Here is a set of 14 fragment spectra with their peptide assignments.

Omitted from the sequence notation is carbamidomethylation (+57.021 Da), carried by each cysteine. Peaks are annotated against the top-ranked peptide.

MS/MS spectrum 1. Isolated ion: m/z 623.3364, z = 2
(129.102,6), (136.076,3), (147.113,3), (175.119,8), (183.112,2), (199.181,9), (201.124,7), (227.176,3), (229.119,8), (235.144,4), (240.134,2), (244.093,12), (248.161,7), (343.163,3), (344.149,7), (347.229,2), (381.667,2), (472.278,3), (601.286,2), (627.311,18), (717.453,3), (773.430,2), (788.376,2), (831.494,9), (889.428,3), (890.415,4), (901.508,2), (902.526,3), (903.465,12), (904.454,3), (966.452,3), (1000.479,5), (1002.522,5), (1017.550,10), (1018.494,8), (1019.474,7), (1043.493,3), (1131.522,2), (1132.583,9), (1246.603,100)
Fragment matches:
  129.102 y1-H2O
  147.113 y1
  201.124 a2
  229.119 b2
  248.161 y2
  344.149 b3
  347.229 y3
  717.453 y7
  831.494 y8
  902.526 y9
  1017.550 y10
  1132.583 y11
Proposed peptides:
1. LDDANGTVLVTK | confident
Formula: C53H92N14O20; Precursor mass error: -2.4 ppm; Intensity explained: 24%

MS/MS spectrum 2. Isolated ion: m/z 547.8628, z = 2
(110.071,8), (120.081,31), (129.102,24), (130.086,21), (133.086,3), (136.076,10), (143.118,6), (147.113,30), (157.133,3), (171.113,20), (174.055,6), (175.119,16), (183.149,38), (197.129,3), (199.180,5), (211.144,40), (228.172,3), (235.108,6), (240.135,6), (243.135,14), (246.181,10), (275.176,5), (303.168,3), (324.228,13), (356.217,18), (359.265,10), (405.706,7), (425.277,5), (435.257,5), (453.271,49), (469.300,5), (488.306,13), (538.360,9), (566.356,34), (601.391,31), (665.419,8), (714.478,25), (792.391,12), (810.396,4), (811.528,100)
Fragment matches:
  129.102 y1-H2O
  130.086 y1-NH3
  143.118 a2
  147.113 y1
  171.113 b2
  183.149 int(IP-CO)
  211.144 int(IP)
  228.172 y2-H2O
  243.135 int(IE)
  246.181 y2
  324.228 int(IPL)
  356.217 int(LIE)
  359.265 y3
  453.271 int(PLIE)
  469.300 int(LIEL)
  488.306 y4
  566.356 int(PLIEL)
  601.391 y5
  665.419 int(PLIELV)
  714.478 y6
  811.528 y7
Proposed peptides:
1. LGIPLIELVK | confident
Formula: C53H95N11O13; Precursor mass error: -0.0 ppm; Intensity explained: 78%

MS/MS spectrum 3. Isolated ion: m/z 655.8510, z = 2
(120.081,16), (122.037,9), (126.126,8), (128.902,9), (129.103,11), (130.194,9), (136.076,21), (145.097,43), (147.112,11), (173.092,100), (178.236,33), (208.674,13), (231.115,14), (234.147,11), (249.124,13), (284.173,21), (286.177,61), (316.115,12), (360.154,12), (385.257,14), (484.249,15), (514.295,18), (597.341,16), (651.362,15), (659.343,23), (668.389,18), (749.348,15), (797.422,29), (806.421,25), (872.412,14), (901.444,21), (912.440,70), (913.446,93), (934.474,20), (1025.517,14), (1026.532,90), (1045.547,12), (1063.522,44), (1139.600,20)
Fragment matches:
  129.103 y1-H2O
  145.097 a2
  147.112 y1
  173.092 b2
  284.173 y2
  286.177 b3
  316.115 int(DEA)
  484.249 y4
  514.295 b5
  597.341 y5
  797.422 y7
  912.440 y8
  1025.517 y9
Proposed peptides:
1. TALLDEAIAEHK | confident
Formula: C57H95N15O20; Precursor mass error: -0.3 ppm; Intensity explained: 42%

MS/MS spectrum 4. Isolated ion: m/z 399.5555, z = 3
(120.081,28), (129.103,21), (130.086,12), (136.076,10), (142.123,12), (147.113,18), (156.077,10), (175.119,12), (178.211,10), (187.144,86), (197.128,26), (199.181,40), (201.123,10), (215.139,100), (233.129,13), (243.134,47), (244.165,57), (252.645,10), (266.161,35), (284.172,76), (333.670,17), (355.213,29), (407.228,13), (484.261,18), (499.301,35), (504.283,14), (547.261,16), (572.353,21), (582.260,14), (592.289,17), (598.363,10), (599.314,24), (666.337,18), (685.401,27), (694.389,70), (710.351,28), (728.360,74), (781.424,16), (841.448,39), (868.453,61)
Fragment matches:
  129.103 y1-H2O
  130.086 y1-NH3
  147.113 y1
  215.139 a2
  243.134 b2
  266.161 y2-H2O
  284.172 y2
  599.314 y5
  710.351 y6-H2O
  728.360 y6
  841.448 y7
Proposed peptides:
1. IELIEDSIHK | confident
Formula: C53H89N13O18; Precursor mass error: -0.2 ppm; Intensity explained: 40%

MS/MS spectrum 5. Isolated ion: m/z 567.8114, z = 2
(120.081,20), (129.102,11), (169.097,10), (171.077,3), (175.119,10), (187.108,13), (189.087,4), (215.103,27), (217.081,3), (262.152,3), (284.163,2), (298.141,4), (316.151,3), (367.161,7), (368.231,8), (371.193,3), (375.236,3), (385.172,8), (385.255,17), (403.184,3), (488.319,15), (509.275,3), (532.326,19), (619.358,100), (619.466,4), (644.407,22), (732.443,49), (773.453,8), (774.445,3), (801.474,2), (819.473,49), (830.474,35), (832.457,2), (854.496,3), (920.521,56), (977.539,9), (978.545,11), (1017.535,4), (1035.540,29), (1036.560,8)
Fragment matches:
  120.081 immonium F
  171.077 int(TS-H2O)
  175.119 y1
  187.108 a2
  189.087 int(TS)
  215.103 b2
  217.081 int(DT)
  298.141 b3-H2O
  316.151 b3
  368.231 y3-NH3
  385.172 b4-H2O
  385.255 y3
  403.184 b4
  509.275 y9-H2O++
  532.326 y4
  619.358 y5
  732.443 y6
  819.473 y7
  920.521 y8
  1017.535 y9-H2O
  1035.540 y9
Proposed peptides:
1. VDTSISFPLR | confident
Formula: C51H83N13O16; Precursor mass error: +0.2 ppm; Intensity explained: 73%

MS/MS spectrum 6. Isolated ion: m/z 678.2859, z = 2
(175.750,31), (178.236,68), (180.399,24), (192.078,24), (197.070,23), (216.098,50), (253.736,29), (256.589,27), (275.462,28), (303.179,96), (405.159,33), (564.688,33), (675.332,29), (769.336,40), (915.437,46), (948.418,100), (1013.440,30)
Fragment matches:
  216.098 b2
  303.179 y2
  769.336 y6
  948.418 y9-CH4SO
Proposed peptides:
1. TNQGGEGM[+15.9949]FDQR | probable
Formula: C53H82N18O22S; Precursor mass error: +0.1 ppm; Intensity explained: 40%

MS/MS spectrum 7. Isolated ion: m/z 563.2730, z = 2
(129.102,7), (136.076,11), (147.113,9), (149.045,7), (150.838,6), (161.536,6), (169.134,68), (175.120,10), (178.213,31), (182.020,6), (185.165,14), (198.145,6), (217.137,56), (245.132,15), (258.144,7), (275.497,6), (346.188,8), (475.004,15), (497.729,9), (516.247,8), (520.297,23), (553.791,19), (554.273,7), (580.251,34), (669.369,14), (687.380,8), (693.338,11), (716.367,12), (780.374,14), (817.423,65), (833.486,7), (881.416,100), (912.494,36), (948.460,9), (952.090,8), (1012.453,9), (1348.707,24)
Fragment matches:
  175.120 y1
  217.137 a2
  245.132 b2
  346.188 y3
  497.729 y9-H2O++
  554.273 prec-H2O++
  580.251 y5
  693.338 y6
  716.367 y7-CH4SO
  780.374 b7
  817.423 y8-CH4SO
  881.416 y8
  948.460 y9-CH4SO
  1012.453 y9
Proposed peptides:
1. LMTSLSM[+15.9949]GNR | confident
Formula: C44H80N14O16S2; Precursor mass error: -0.3 ppm; Intensity explained: 51%

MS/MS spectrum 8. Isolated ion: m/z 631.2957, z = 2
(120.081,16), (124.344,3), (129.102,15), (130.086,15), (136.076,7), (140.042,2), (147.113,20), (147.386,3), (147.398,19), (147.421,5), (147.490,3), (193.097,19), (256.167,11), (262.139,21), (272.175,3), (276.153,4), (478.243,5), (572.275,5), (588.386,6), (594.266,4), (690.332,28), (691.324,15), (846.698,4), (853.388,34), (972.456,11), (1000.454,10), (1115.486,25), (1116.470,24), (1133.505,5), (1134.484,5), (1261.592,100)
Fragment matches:
  120.081 immonium F
  129.102 y1-H2O
  130.086 y1-NH3
  136.076 immonium Y
  147.113 y1
  193.097 a2
  262.139 y2
  478.243 b4
  572.275 y4
  594.266 y9-NH3++
  690.332 b6
  853.388 b7
  972.456 a8
  1000.454 b8
  1115.486 b9
  1261.592 prec
Proposed peptides:
1. GYTRPDYFDK | confident
Formula: C58H80N14O18; Precursor mass error: -0.5 ppm; Intensity explained: 75%

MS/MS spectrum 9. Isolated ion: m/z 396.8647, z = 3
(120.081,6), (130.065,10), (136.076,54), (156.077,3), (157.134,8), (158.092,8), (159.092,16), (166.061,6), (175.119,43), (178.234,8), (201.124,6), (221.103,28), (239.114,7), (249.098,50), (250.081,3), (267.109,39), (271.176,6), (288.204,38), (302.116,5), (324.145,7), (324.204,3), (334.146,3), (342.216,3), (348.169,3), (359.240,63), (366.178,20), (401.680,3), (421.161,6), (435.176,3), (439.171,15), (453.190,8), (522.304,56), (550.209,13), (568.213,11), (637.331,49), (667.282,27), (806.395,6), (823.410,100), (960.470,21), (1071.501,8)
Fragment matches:
  136.076 immonium Y
  158.092 y1-NH3
  159.092 immonium W
  175.119 y1
  201.124 a2
  239.114 int(EH-CO)
  249.098 int(EH-H2O)
  267.109 int(EH)
  271.176 y2-NH3
  288.204 y2
  302.116 int(WD)
  324.145 int(HW)
  334.146 b5++
  342.216 y3-NH3
  348.169 b3-H2O
  359.240 y3
  366.178 b3
  435.176 int(EHW-H2O)
  439.171 int(HWD)
  453.190 int(EHW)
  522.304 y4
  568.213 int(EHWD)
  637.331 y5
  667.282 b5
  823.410 y6
  960.470 y7
  1071.501 y8-H2O
Proposed peptides:
1. VEHWDYAIR | confident
Formula: C55H77N15O15; Precursor mass error: -0.1 ppm; Intensity explained: 87%

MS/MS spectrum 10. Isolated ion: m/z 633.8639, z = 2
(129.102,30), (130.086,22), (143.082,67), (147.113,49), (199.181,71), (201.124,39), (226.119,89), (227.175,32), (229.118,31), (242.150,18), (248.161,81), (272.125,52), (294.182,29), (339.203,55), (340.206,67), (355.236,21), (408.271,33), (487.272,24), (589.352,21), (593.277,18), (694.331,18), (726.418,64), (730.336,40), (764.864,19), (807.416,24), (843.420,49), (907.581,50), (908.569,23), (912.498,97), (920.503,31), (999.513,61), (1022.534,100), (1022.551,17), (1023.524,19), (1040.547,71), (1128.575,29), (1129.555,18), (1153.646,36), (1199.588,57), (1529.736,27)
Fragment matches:
  129.102 y1-H2O
  130.086 y1-NH3
  147.113 y1
  199.181 a2
  201.124 int(VT)
  227.175 b2
  242.150 int(LQ)
  248.161 y2
  355.236 b3
  589.352 y5
  726.418 y6
  807.416 b6
  912.498 y7
  920.503 b7
  1022.534 y8-H2O
  1023.524 y8-NH3
  1040.547 y8
  1153.646 y9
Proposed peptides:
1. LLQWHELVTK | confident
Formula: C60H95N15O15; Precursor mass error: +0.0 ppm; Intensity explained: 49%

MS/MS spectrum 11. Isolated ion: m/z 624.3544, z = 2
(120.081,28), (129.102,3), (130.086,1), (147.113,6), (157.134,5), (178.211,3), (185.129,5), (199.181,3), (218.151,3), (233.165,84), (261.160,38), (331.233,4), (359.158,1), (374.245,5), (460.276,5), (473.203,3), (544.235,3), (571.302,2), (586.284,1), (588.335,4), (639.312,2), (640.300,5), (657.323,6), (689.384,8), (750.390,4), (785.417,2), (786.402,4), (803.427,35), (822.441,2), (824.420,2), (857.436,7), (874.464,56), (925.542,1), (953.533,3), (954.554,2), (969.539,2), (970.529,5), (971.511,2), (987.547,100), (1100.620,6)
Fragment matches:
  120.081 immonium F
  129.102 y1-H2O
  130.086 y1-NH3
  147.113 y1
  157.134 int(LA-CO)
  185.129 int(LA)
  218.151 y2
  233.165 a2
  261.160 b2
  331.233 y3
  359.158 int(TQE)
  374.245 b3
  460.276 y4
  473.203 int(NTQE)
  571.302 y5-NH3
  588.335 y5
  689.384 y6
  785.417 y7-H2O
  786.402 y7-NH3
  803.427 y7
  857.436 y8-NH3
  874.464 y8
  969.539 y9-H2O
  970.529 y9-NH3
  987.547 y9
  1100.620 y10
Proposed peptides:
1. FILANTQELAK | confident
Formula: C57H94N14O17; Precursor mass error: +1.7 ppm; Intensity explained: 92%

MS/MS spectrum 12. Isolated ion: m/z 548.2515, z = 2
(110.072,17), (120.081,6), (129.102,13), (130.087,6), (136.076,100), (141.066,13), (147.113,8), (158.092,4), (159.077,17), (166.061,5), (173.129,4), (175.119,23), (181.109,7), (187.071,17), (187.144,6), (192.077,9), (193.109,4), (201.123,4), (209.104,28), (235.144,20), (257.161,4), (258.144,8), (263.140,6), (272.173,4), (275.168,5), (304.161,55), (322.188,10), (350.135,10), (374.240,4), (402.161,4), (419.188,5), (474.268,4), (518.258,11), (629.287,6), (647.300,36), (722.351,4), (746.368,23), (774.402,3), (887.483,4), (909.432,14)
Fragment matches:
  136.076 immonium Y
  158.092 y1-NH3
  159.077 a2
  175.119 y1
  187.071 b2
  235.144 int(YV-CO)
  263.140 int(YV)
  304.161 y2
  350.135 b3
  402.161 y3-NH3
  419.188 y3
  518.258 y4
  629.287 y5-H2O
  647.300 y5
  746.368 y6
  909.432 y7
Proposed peptides:
1. GEYVEVDER | confident
Formula: C46H70N12O19; Precursor mass error: +0.4 ppm; Intensity explained: 66%

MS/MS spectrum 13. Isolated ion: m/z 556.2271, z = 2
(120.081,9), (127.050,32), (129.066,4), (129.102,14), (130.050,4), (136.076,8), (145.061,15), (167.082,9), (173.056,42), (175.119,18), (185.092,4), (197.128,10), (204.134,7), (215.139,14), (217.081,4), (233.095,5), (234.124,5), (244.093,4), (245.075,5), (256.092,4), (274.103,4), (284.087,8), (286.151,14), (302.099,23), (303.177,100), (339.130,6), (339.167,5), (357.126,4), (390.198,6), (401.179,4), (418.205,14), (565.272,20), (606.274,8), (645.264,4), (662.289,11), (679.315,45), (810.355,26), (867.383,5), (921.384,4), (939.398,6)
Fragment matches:
  120.081 immonium F
  145.061 a2
  173.056 b2
  175.119 y1
  217.081 int(DE-CO)
  244.093 int(DQ)
  245.075 int(DE)
  274.103 a3
  284.087 b3-H2O
  286.151 y2-NH3
  302.099 b3
  303.177 y2
  401.179 y3-NH3
  418.205 y3
  565.272 y4
  662.289 y5-NH3
  679.315 y5
  810.355 y6
  921.384 y7-H2O
  939.398 y7
Proposed peptides:
1. GDEMNFDQR | confident
Formula: C44H66N14O18S; Precursor mass error: -0.3 ppm; Intensity explained: 71%

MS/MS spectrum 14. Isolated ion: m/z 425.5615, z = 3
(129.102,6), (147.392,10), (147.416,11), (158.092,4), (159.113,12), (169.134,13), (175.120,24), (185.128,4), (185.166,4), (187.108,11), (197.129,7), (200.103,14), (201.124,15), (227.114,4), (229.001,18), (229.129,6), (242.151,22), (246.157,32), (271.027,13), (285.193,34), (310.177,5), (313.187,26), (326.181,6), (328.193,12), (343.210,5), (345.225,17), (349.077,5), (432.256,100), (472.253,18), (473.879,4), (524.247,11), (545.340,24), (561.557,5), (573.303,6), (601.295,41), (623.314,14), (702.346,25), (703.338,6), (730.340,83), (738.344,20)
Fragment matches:
  158.092 y1-NH3
  159.113 int(SV-CO)
  175.120 y1
  187.108 int(SV)
  201.124 int(LS)
  227.114 b2-NH3
  229.129 y2-NH3
  246.157 y2
  326.181 b3-NH3
  343.210 b3
  345.225 y3
  432.256 y4
  472.253 b4
  545.340 y5
  573.303 a5
  601.295 b5
  702.346 a6
  730.340 b6
Proposed peptides:
1. SRVEEELSVAR | confident
Formula: C52H91N17O20; Precursor mass error: +0.0 ppm; Intensity explained: 62%

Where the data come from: Species in the dataset: Spodoptera frugiperda and Trichoplusia ni. The proteins were cleaved with trypsin. These are deconvoluted peaks, so an ion of higher charge, the precursor included, can appear at its 1+ m/z.